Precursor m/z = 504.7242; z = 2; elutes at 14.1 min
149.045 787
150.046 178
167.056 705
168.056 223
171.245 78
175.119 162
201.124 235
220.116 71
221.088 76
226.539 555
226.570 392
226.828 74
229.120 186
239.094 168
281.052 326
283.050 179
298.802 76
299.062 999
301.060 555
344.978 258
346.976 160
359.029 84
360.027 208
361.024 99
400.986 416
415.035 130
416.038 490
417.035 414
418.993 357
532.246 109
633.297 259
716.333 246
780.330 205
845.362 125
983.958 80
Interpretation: VEM(ox)TNNER (80%)
Neutral mass: 1007.434 Da
Assignments: y5 (633.297), y6-CH4SO (716.333), a2 (201.124), y6 (780.330), b2 (229.120), y1 (175.119), y4 (532.246)

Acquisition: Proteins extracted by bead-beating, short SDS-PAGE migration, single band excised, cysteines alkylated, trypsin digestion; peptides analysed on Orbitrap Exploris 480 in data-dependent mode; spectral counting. Conditions of this sample: organism: Fervidobacterium sp; strain: DSM 21710; genome: CP126500. Proteins were proteolysed with trypsin. Recorded on Orbitrap Exploris 480.